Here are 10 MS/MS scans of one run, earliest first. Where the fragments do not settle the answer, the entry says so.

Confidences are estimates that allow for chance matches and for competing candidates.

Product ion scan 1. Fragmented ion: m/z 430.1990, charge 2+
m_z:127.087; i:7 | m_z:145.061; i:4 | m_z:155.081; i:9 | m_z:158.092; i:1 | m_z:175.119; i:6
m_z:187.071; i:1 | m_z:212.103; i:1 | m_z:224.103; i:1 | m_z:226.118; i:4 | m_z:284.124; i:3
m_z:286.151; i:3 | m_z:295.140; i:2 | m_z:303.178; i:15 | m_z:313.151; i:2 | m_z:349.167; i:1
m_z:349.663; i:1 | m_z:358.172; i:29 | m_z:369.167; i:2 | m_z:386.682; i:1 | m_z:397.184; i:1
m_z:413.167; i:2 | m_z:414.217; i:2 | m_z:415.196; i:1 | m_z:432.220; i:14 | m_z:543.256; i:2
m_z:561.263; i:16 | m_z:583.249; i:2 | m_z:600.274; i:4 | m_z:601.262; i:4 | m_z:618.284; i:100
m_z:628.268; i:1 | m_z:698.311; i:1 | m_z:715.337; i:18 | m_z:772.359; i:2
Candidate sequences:
1. SGPGEEQR [0.99]
Protein: Sestrin-2 (SESN2, P58004)
Protein's organism: Homo sapiens
Peak identities:
m_z:127.087; i:7; label:int. GP-CO | m_z:145.061; i:4; label:b2+ | m_z:155.081; i:9; label:int. GP | m_z:158.092; i:1; label:y1-NH3+ | m_z:175.119; i:6; label:y1+
m_z:187.071; i:1; label:int. GE | m_z:212.103; i:1; label:int. GPG | m_z:224.103; i:1; label:b3-H2O+ | m_z:226.118; i:4; label:unknown | m_z:284.124; i:3; label:int. PGE
m_z:286.151; i:3; label:y2-NH3+ | m_z:295.140; i:2; label:unknown | m_z:303.178; i:15; label:y2+ | m_z:313.151; i:2; label:unknown | m_z:349.167; i:1; label:y6-H2O++
m_z:349.663; i:1; label:y6-NH3++ | m_z:358.172; i:29; label:y6++ | m_z:369.167; i:2; label:unknown | m_z:386.682; i:1; label:y7++ | m_z:397.184; i:1; label:unknown
m_z:413.167; i:2; label:int. PGEE | m_z:414.217; i:2; label:unknown | m_z:415.196; i:1; label:y3-NH3+ | m_z:432.220; i:14; label:y3+ | m_z:543.256; i:2; label:y4-H2O+
m_z:561.263; i:16; label:y4+ | m_z:583.249; i:2; label:unknown | m_z:600.274; i:4; label:y5-H2O+ | m_z:601.262; i:4; label:y5-NH3+ | m_z:618.284; i:100; label:y5+
m_z:628.268; i:1; label:unknown | m_z:698.311; i:1; label:y6-NH3+ | m_z:715.337; i:18; label:y6+ | m_z:772.359; i:2; label:y7+

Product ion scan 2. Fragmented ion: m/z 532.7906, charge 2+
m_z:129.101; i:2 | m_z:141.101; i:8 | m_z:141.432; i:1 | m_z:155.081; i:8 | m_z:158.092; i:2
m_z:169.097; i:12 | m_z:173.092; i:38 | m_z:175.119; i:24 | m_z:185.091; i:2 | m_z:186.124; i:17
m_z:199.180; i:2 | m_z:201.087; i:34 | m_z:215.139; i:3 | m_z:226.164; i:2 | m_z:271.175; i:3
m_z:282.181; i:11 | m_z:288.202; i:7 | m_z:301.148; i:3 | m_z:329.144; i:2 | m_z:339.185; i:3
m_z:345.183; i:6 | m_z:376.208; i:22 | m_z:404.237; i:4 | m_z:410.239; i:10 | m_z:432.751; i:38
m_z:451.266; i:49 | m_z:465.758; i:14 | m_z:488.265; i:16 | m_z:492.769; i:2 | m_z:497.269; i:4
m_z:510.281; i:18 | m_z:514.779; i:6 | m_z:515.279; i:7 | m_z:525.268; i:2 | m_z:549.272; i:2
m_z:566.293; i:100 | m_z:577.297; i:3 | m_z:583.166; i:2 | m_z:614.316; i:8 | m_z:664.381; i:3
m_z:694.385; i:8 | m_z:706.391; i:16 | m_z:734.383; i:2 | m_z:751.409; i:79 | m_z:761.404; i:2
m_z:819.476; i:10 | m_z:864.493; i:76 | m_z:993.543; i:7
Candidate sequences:
1. AELK(+57.02)DYLR [0.75]
2. something else [0.25]
Peak identities:
m_z:129.101; i:2; label:unknown | m_z:141.101; i:8; label:unknown | m_z:141.432; i:1; label:unknown | m_z:155.081; i:8; label:unknown | m_z:158.092; i:2; label:y1-NH3+
m_z:169.097; i:12; label:unknown | m_z:173.092; i:38; label:a2+ | m_z:175.119; i:24; label:y1+ | m_z:185.091; i:2; label:unknown | m_z:186.124; i:17; label:unknown
m_z:199.180; i:2; label:unknown | m_z:201.087; i:34; label:b2+ | m_z:215.139; i:3; label:unknown | m_z:226.164; i:2; label:unknown | m_z:271.175; i:3; label:y2-NH3+
m_z:282.181; i:11; label:unknown | m_z:288.202; i:7; label:y2+ | m_z:301.148; i:3; label:unknown | m_z:329.144; i:2; label:unknown | m_z:339.185; i:3; label:unknown
m_z:345.183; i:6; label:unknown | m_z:376.208; i:22; label:y5++ | m_z:404.237; i:4; label:unknown | m_z:410.239; i:10; label:unknown | m_z:432.751; i:38; label:y6++
m_z:451.266; i:49; label:y3+ | m_z:465.758; i:14; label:unknown | m_z:488.265; i:16; label:y7-H2O++ | m_z:492.769; i:2; label:unknown | m_z:497.269; i:4; label:y7++
m_z:510.281; i:18; label:unknown | m_z:514.779; i:6; label:unknown | m_z:515.279; i:7; label:unknown | m_z:525.268; i:2; label:unknown | m_z:549.272; i:2; label:y4-NH3+
m_z:566.293; i:100; label:y4+ | m_z:577.297; i:3; label:int. LK(+57.02)DY | m_z:583.166; i:2; label:unknown | m_z:614.316; i:8; label:b5+ | m_z:664.381; i:3; label:unknown
m_z:694.385; i:8; label:unknown | m_z:706.391; i:16; label:unknown | m_z:734.383; i:2; label:y5-NH3+ | m_z:751.409; i:79; label:y5+ | m_z:761.404; i:2; label:unknown
m_z:819.476; i:10; label:unknown | m_z:864.493; i:76; label:y6+ | m_z:993.543; i:7; label:y7+

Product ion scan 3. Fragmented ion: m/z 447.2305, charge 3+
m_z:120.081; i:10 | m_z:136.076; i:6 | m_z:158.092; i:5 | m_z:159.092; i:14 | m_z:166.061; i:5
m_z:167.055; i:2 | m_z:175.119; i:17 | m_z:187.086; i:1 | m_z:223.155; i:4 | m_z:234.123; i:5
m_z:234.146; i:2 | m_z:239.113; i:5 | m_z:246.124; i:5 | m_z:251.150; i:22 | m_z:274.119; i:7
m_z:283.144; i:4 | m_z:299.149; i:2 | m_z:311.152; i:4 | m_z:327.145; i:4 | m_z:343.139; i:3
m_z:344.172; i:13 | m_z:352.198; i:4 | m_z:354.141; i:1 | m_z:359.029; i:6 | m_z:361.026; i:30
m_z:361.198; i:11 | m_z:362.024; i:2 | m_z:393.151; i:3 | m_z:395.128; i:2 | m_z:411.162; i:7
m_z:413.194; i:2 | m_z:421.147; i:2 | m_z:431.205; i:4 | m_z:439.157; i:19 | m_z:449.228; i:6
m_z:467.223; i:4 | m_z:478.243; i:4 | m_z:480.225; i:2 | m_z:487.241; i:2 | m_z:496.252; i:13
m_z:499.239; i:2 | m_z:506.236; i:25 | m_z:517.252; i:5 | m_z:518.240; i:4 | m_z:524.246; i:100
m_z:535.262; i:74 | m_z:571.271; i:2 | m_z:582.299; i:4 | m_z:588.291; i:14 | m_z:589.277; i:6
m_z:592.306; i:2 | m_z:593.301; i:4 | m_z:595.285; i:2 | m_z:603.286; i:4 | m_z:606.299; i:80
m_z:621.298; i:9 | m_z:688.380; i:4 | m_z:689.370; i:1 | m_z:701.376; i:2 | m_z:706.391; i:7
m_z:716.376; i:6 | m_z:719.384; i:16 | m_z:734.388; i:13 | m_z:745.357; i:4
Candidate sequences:
1. LHTDGPLASSWR [0.99]
Protein: Sestrin-2 (SESN2, P58004)
Protein's organism: Homo sapiens
Peak identities:
m_z:120.081; i:10; label:unknown | m_z:136.076; i:6; label:unknown | m_z:158.092; i:5; label:y1-NH3+ | m_z:159.092; i:14; label:imm(W) | m_z:166.061; i:5; label:unknown
m_z:167.055; i:2; label:unknown | m_z:175.119; i:17; label:y1+ | m_z:187.086; i:1; label:unknown | m_z:223.155; i:4; label:a2+ | m_z:234.123; i:5; label:unknown
m_z:234.146; i:2; label:unknown | m_z:239.113; i:5; label:int. HT | m_z:246.124; i:5; label:int. SW-CO | m_z:251.150; i:22; label:b2+ | m_z:274.119; i:7; label:int. SW
m_z:283.144; i:4; label:unknown | m_z:299.149; i:2; label:unknown | m_z:311.152; i:4; label:b6++ | m_z:327.145; i:4; label:unknown | m_z:343.139; i:3; label:unknown
m_z:344.172; i:13; label:y2-NH3+ | m_z:352.198; i:4; label:b3+ | m_z:354.141; i:1; label:int. HTD | m_z:359.029; i:6; label:unknown | m_z:361.026; i:30; label:unknown
m_z:361.198; i:11; label:y2+ | m_z:362.024; i:2; label:unknown | m_z:393.151; i:3; label:unknown | m_z:395.128; i:2; label:unknown | m_z:411.162; i:7; label:int. HTDG
m_z:413.194; i:2; label:unknown | m_z:421.147; i:2; label:unknown | m_z:431.205; i:4; label:y3-NH3+ | m_z:439.157; i:19; label:unknown | m_z:449.228; i:6; label:unknown
m_z:467.223; i:4; label:b4+ | m_z:478.243; i:4; label:unknown | m_z:480.225; i:2; label:unknown | m_z:487.241; i:2; label:unknown | m_z:496.252; i:13; label:a5+
m_z:499.239; i:2; label:unknown | m_z:506.236; i:25; label:b5-H2O+ | m_z:517.252; i:5; label:y4-H2O+ | m_z:518.240; i:4; label:y4-NH3+ | m_z:524.246; i:100; label:b5+
m_z:535.262; i:74; label:y4+ | m_z:571.271; i:2; label:unknown | m_z:582.299; i:4; label:unknown | m_z:588.291; i:14; label:y5-H2O+ | m_z:589.277; i:6; label:y5-NH3+
m_z:592.306; i:2; label:unknown | m_z:593.301; i:4; label:a6+ | m_z:595.285; i:2; label:unknown | m_z:603.286; i:4; label:b6-H2O+ | m_z:606.299; i:80; label:y5+
m_z:621.298; i:9; label:b6+ | m_z:688.380; i:4; label:unknown | m_z:689.370; i:1; label:unknown | m_z:701.376; i:2; label:y6-H2O+ | m_z:706.391; i:7; label:a7+
m_z:716.376; i:6; label:b7-H2O+ | m_z:719.384; i:16; label:y6+ | m_z:734.388; i:13; label:b7+ | m_z:745.357; i:4; label:unknown

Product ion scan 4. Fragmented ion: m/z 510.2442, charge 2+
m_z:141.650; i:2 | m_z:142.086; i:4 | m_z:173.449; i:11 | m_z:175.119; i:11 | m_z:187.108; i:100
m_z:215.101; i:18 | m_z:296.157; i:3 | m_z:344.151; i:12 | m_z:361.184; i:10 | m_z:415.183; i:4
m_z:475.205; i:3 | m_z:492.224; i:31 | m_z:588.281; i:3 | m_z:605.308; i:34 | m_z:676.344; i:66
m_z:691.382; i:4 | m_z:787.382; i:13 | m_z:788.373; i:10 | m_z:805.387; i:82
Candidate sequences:
1. DVEALME(+57.02)R [0.75]
2. something else [0.25]
Peak identities:
m_z:141.650; i:2; label:unknown | m_z:142.086; i:4; label:unknown | m_z:173.449; i:11; label:unknown | m_z:175.119; i:11; label:y1+ | m_z:187.108; i:100; label:a2+
m_z:215.101; i:18; label:b2+ | m_z:296.157; i:3; label:unknown | m_z:344.151; i:12; label:unknown | m_z:361.184; i:10; label:y2+ | m_z:415.183; i:4; label:b4+
m_z:475.205; i:3; label:unknown | m_z:492.224; i:31; label:y3+ | m_z:588.281; i:3; label:y4-NH3+ | m_z:605.308; i:34; label:y4+ | m_z:676.344; i:66; label:y5+
m_z:691.382; i:4; label:unknown | m_z:787.382; i:13; label:y6-H2O+ | m_z:788.373; i:10; label:unknown | m_z:805.387; i:82; label:y6+

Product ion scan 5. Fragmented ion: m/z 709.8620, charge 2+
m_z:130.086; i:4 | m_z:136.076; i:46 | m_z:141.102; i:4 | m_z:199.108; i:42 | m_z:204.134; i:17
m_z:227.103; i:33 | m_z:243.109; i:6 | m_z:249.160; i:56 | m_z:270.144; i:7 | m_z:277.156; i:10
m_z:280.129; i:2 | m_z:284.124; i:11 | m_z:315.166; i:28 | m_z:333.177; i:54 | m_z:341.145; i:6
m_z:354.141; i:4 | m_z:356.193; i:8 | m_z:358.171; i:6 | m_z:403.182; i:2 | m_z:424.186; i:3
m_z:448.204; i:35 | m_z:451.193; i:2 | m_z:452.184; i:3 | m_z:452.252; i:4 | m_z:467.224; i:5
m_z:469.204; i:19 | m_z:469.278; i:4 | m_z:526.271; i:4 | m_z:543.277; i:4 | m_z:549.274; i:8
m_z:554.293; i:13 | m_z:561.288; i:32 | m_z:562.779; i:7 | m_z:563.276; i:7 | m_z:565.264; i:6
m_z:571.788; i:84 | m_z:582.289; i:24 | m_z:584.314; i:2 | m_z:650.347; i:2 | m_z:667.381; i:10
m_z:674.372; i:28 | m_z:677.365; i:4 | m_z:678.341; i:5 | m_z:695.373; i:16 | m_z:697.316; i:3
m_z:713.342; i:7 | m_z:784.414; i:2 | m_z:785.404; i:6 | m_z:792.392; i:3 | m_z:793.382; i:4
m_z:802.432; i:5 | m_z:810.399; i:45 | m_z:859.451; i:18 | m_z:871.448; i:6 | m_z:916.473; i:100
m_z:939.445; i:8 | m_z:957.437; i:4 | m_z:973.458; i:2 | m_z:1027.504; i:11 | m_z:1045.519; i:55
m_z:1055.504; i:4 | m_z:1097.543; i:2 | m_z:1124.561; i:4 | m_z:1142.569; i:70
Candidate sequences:
1. LYPEGGQLLDEK(+57.02) [0.40]
2. LYPEGGQLLDE(+57.02)K [0.35]
3. something else [0.25]
Positional isomers that this scan does not fully resolve.
Peak identities (best match):
m_z:130.086; i:4; label:unknown | m_z:136.076; i:46; label:imm(Y) | m_z:141.102; i:4; label:unknown | m_z:199.108; i:42; label:int. PE-CO | m_z:204.134; i:17; label:y1+
m_z:227.103; i:33; label:int. PE | m_z:243.109; i:6; label:int. GGQ | m_z:249.160; i:56; label:a2+ | m_z:270.144; i:7; label:unknown | m_z:277.156; i:10; label:b2+
m_z:280.129; i:2; label:unknown | m_z:284.124; i:11; label:int. PEG | m_z:315.166; i:28; label:y2-H2O+ | m_z:333.177; i:54; label:y2+ | m_z:341.145; i:6; label:int. PEGG
m_z:354.141; i:4; label:unknown | m_z:356.193; i:8; label:b3-H2O+ | m_z:358.171; i:6; label:unknown | m_z:403.182; i:2; label:unknown | m_z:424.186; i:3; label:unknown
m_z:448.204; i:35; label:y3+ | m_z:451.193; i:2; label:unknown | m_z:452.184; i:3; label:unknown | m_z:452.252; i:4; label:unknown | m_z:467.224; i:5; label:unknown
m_z:469.204; i:19; label:int. PEGGQ | m_z:469.278; i:4; label:unknown | m_z:526.271; i:4; label:unknown | m_z:543.277; i:4; label:y4-H2O+ | m_z:549.274; i:8; label:unknown
m_z:554.293; i:13; label:unknown | m_z:561.288; i:32; label:y4+ | m_z:562.779; i:7; label:y10-H2O++ | m_z:563.276; i:7; label:y10-NH3++ | m_z:565.264; i:6; label:unknown
m_z:571.788; i:84; label:y10++ | m_z:582.289; i:24; label:int. PEGGQL | m_z:584.314; i:2; label:unknown | m_z:650.347; i:2; label:unknown | m_z:667.381; i:10; label:unknown
m_z:674.372; i:28; label:y5+ | m_z:677.365; i:4; label:unknown | m_z:678.341; i:5; label:unknown | m_z:695.373; i:16; label:unknown | m_z:697.316; i:3; label:unknown
m_z:713.342; i:7; label:unknown | m_z:784.414; i:2; label:y6-H2O+ | m_z:785.404; i:6; label:y6-NH3+ | m_z:792.392; i:3; label:unknown | m_z:793.382; i:4; label:unknown
m_z:802.432; i:5; label:y6+ | m_z:810.399; i:45; label:unknown | m_z:859.451; i:18; label:y7+ | m_z:871.448; i:6; label:unknown | m_z:916.473; i:100; label:y8+
m_z:939.445; i:8; label:unknown | m_z:957.437; i:4; label:unknown | m_z:973.458; i:2; label:unknown | m_z:1027.504; i:11; label:y9-H2O+ | m_z:1045.519; i:55; label:y9+
m_z:1055.504; i:4; label:unknown | m_z:1097.543; i:2; label:unknown | m_z:1124.561; i:4; label:y10-H2O+ | m_z:1142.569; i:70; label:y10+

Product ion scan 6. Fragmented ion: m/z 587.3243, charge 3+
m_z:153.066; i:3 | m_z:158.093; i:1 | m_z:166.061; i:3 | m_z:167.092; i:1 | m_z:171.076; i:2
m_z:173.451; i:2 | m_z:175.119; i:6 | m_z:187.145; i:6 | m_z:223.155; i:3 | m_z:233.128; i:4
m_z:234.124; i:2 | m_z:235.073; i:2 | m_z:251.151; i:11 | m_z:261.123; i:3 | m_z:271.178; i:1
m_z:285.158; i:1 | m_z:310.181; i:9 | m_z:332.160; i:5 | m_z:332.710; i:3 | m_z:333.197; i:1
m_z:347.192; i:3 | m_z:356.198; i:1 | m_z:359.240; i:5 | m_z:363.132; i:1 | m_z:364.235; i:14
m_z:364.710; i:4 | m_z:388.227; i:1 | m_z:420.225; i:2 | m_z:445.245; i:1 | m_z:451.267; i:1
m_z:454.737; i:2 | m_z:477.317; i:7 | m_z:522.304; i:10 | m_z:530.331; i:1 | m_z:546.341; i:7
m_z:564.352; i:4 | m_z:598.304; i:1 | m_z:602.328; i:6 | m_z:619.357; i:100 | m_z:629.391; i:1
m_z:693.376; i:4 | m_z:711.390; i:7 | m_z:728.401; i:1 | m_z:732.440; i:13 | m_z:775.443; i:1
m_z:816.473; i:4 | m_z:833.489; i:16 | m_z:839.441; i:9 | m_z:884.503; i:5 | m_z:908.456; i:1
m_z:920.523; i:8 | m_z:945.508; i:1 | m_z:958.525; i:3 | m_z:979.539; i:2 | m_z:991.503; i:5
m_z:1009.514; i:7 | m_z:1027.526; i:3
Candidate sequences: unknown

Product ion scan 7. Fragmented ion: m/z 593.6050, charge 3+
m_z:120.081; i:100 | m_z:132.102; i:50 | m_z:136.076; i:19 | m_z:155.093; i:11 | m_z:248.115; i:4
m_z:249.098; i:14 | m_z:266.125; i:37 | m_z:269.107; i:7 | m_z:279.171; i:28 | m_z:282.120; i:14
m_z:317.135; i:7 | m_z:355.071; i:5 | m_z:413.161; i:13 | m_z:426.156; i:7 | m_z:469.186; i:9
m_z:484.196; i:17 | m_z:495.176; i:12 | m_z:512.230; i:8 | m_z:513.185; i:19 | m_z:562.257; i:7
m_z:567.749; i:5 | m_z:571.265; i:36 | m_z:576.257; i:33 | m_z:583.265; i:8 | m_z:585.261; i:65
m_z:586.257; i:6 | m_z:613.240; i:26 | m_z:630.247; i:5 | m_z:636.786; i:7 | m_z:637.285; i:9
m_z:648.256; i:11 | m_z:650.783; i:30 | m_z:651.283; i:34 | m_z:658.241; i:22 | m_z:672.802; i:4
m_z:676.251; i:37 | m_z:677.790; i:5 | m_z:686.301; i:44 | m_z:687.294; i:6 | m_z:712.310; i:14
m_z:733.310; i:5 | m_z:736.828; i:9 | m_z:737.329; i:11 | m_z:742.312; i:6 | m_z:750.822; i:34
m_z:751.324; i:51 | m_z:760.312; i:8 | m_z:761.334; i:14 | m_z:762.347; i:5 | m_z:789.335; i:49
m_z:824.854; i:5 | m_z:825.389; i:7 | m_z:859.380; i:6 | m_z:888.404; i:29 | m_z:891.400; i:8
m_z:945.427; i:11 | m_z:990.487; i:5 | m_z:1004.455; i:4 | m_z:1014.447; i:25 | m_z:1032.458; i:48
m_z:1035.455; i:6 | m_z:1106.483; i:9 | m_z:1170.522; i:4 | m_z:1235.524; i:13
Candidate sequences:
1. HQC(+57.02)SYLVGSHMAEFL [0.99]
Protein: Sestrin-2 (SESN2, P58004)
Protein's organism: Homo sapiens
Peak identities:
m_z:120.081; i:100; label:imm(F) | m_z:132.102; i:50; label:y1+ | m_z:136.076; i:19; label:imm(Y) | m_z:155.093; i:11; label:unknown | m_z:248.115; i:4; label:b2-H2O+
m_z:249.098; i:14; label:b2-NH3+ | m_z:266.125; i:37; label:b2+ | m_z:269.107; i:7; label:int. HM | m_z:279.171; i:28; label:y2+ | m_z:282.120; i:14; label:int. GSH
m_z:317.135; i:7; label:unknown | m_z:355.071; i:5; label:unknown | m_z:413.161; i:13; label:int. GSHM | m_z:426.156; i:7; label:b3+ | m_z:469.186; i:9; label:int. HMAE
m_z:484.196; i:17; label:unknown | m_z:495.176; i:12; label:b4-H2O+ | m_z:512.230; i:8; label:unknown | m_z:513.185; i:19; label:b4+ | m_z:562.257; i:7; label:unknown
m_z:567.749; i:5; label:unknown | m_z:571.265; i:36; label:unknown | m_z:576.257; i:33; label:b10-H2O++ | m_z:583.265; i:8; label:unknown | m_z:585.261; i:65; label:b10++
m_z:586.257; i:6; label:unknown | m_z:613.240; i:26; label:unknown | m_z:630.247; i:5; label:unknown | m_z:636.786; i:7; label:unknown | m_z:637.285; i:9; label:unknown
m_z:648.256; i:11; label:a5+ | m_z:650.783; i:30; label:b11++ | m_z:651.283; i:34; label:b11++ iso1 | m_z:658.241; i:22; label:b5-H2O+ | m_z:672.802; i:4; label:unknown
m_z:676.251; i:37; label:b5+ | m_z:677.790; i:5; label:b12-NH3++ | m_z:686.301; i:44; label:b12++ | m_z:687.294; i:6; label:unknown | m_z:712.310; i:14; label:unknown
m_z:733.310; i:5; label:unknown | m_z:736.828; i:9; label:unknown | m_z:737.329; i:11; label:unknown | m_z:742.312; i:6; label:b13-NH3++ | m_z:750.822; i:34; label:b13++
m_z:751.324; i:51; label:b13++ iso1 | m_z:760.312; i:8; label:unknown | m_z:761.334; i:14; label:unknown | m_z:762.347; i:5; label:unknown | m_z:789.335; i:49; label:b6+
m_z:824.854; i:5; label:unknown | m_z:825.389; i:7; label:unknown | m_z:859.380; i:6; label:unknown | m_z:888.404; i:29; label:b7+ | m_z:891.400; i:8; label:y8+
m_z:945.427; i:11; label:b8+ | m_z:990.487; i:5; label:unknown | m_z:1004.455; i:4; label:unknown | m_z:1014.447; i:25; label:b9-H2O+ | m_z:1032.458; i:48; label:b9+
m_z:1035.455; i:6; label:unknown | m_z:1106.483; i:9; label:unknown | m_z:1170.522; i:4; label:unknown | m_z:1235.524; i:13; label:unknown

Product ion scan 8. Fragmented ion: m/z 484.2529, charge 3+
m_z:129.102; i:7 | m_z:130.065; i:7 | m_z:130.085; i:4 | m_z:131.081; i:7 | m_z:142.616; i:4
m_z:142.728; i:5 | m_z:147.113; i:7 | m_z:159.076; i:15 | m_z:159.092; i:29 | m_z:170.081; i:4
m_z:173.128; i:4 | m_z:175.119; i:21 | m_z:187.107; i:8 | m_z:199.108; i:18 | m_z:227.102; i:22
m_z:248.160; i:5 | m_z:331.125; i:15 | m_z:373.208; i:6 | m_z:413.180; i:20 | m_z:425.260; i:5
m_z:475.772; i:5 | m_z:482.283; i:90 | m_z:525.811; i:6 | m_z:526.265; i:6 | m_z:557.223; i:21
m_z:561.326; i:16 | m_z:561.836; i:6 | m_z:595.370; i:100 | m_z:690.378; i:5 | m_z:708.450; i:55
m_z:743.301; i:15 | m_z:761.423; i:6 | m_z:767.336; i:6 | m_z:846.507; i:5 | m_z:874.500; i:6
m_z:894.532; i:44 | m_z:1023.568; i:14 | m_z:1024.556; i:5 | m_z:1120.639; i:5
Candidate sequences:
1. TGGDPEWLLGLHR [0.99]
Protein: Sestrin-2 (SESN2, P58004)
Protein's organism: Homo sapiens
Peak identities:
m_z:129.102; i:7; label:unknown | m_z:130.065; i:7; label:unknown | m_z:130.085; i:4; label:unknown | m_z:131.081; i:7; label:a2+ | m_z:142.616; i:4; label:unknown
m_z:142.728; i:5; label:unknown | m_z:147.113; i:7; label:unknown | m_z:159.076; i:15; label:b2+ | m_z:159.092; i:29; label:imm(W) | m_z:170.081; i:4; label:unknown
m_z:173.128; i:4; label:unknown | m_z:175.119; i:21; label:y1+ | m_z:187.107; i:8; label:unknown | m_z:199.108; i:18; label:int. PE-CO | m_z:227.102; i:22; label:int. PE
m_z:248.160; i:5; label:unknown | m_z:331.125; i:15; label:b4+ | m_z:373.208; i:6; label:unknown | m_z:413.180; i:20; label:int. PEW | m_z:425.260; i:5; label:y3+
m_z:475.772; i:5; label:unknown | m_z:482.283; i:90; label:y4+ | m_z:525.811; i:6; label:unknown | m_z:526.265; i:6; label:int. PEWL | m_z:557.223; i:21; label:b6+
m_z:561.326; i:16; label:unknown | m_z:561.836; i:6; label:unknown | m_z:595.370; i:100; label:y5+ | m_z:690.378; i:5; label:unknown | m_z:708.450; i:55; label:y6+
m_z:743.301; i:15; label:b7+ | m_z:761.423; i:6; label:unknown | m_z:767.336; i:6; label:unknown | m_z:846.507; i:5; label:unknown | m_z:874.500; i:6; label:unknown
m_z:894.532; i:44; label:y7+ | m_z:1023.568; i:14; label:y8+ | m_z:1024.556; i:5; label:unknown | m_z:1120.639; i:5; label:y9+

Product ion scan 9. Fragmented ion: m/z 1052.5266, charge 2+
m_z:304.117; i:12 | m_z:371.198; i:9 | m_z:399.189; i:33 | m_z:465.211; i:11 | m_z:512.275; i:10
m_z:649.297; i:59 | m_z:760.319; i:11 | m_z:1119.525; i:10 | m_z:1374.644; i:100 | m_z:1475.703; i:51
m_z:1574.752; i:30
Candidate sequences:
1. SESLLVTPSADILEPSPHPD [0.90]
Protein: Sestrin-2 (SESN2, P58004)
Protein's organism: Homo sapiens
Peak identities:
m_z:304.117; i:12; label:b3+ | m_z:371.198; i:9; label:unknown | m_z:399.189; i:33; label:b4-H2O+ | m_z:465.211; i:11; label:y4+ | m_z:512.275; i:10; label:b5-H2O+
m_z:649.297; i:59; label:y6+ | m_z:760.319; i:11; label:y7-H2O+ | m_z:1119.525; i:10; label:y10+ | m_z:1374.644; i:100; label:y13+ | m_z:1475.703; i:51; label:y14+
m_z:1574.752; i:30; label:y15+

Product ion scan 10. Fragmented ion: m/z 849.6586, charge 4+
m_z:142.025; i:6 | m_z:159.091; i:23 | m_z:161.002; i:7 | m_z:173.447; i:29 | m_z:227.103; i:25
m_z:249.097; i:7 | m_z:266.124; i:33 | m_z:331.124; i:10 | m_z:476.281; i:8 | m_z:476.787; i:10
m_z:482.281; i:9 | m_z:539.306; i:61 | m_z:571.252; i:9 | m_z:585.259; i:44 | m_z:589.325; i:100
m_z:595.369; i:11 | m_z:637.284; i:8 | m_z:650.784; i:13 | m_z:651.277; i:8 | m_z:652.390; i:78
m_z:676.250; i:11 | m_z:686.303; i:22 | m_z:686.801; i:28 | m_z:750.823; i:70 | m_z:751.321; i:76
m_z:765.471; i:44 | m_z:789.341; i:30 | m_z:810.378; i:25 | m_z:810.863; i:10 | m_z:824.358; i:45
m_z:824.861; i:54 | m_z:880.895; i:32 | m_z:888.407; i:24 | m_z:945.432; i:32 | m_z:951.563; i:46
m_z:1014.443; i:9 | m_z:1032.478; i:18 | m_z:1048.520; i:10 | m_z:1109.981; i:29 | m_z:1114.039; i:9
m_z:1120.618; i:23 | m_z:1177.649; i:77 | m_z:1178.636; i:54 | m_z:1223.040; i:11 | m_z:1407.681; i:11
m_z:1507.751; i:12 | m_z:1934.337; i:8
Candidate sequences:
1. HQC(+57.02)SYLVGSHMAEFLQTGGDPEWLLGLH(+57.02)R [0.70]
2. something else [0.30]
Peak identities:
m_z:142.025; i:6; label:unknown | m_z:159.091; i:23; label:imm(W) | m_z:161.002; i:7; label:unknown | m_z:173.447; i:29; label:unknown | m_z:227.103; i:25; label:int. PE
m_z:249.097; i:7; label:b2-NH3+ | m_z:266.124; i:33; label:b2+ | m_z:331.124; i:10; label:int. TGGD | m_z:476.281; i:8; label:y7++ | m_z:476.787; i:10; label:unknown
m_z:482.281; i:9; label:y3+ | m_z:539.306; i:61; label:y4+ | m_z:571.252; i:9; label:unknown | m_z:585.259; i:44; label:b10++ | m_z:589.325; i:100; label:y9++
m_z:595.369; i:11; label:unknown | m_z:637.284; i:8; label:unknown | m_z:650.784; i:13; label:b11++ | m_z:651.277; i:8; label:unknown | m_z:652.390; i:78; label:y5+
m_z:676.250; i:11; label:b5+ | m_z:686.303; i:22; label:b12++ | m_z:686.801; i:28; label:b12++ iso1 | m_z:750.823; i:70; label:b13++ | m_z:751.321; i:76; label:b13++ iso1
m_z:765.471; i:44; label:y6+ | m_z:789.341; i:30; label:b6+ | m_z:810.378; i:25; label:unknown | m_z:810.863; i:10; label:unknown | m_z:824.358; i:45; label:b14++
m_z:824.861; i:54; label:b14++ iso1 | m_z:880.895; i:32; label:b15++ | m_z:888.407; i:24; label:b7+ | m_z:945.432; i:32; label:b8+ | m_z:951.563; i:46; label:y7+
m_z:1014.443; i:9; label:b9-H2O+ | m_z:1032.478; i:18; label:unknown | m_z:1048.520; i:10; label:y18++ | m_z:1109.981; i:29; label:b20++ | m_z:1114.039; i:9; label:y19++
m_z:1120.618; i:23; label:unknown | m_z:1177.649; i:77; label:y9+ | m_z:1178.636; i:54; label:unknown | m_z:1223.040; i:11; label:b22++ | m_z:1407.681; i:11; label:unknown
m_z:1507.751; i:12; label:y13+ | m_z:1934.337; i:8; label:unknown

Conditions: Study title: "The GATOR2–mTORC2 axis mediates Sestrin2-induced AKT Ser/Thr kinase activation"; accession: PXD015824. The analysed material came from Homo sapiens. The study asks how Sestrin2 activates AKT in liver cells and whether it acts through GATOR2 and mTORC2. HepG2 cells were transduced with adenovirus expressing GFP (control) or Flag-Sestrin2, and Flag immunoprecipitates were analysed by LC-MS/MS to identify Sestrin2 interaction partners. Experimental condition: strain: HepG2; material: cell lysate; extract: anti-Flag pull-down; time: 24 h after adenovirus. Protease: trypsin. MS2 spectra: HCD, acquired on Orbitrap Fusion.